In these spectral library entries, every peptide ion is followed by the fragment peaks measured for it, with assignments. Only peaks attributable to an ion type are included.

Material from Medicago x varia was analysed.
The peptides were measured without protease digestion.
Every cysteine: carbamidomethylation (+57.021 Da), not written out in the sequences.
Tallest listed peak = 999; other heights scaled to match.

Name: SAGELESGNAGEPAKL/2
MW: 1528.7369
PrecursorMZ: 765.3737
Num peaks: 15
159.076 901 b2
216.097 609 b3
258.109 225 int AGE
260.197 446 y2
297.192 652 int PAK
300.154 124 int GEL
317.146 173 a4
327.129 138 b4-H2O
331.237 140 y3
345.141 274 b4
428.286 999 y4
614.352 131 y6
856.449 123 y9
943.488 271 y10
1072.525 191 y11
Estimated probability: 0.99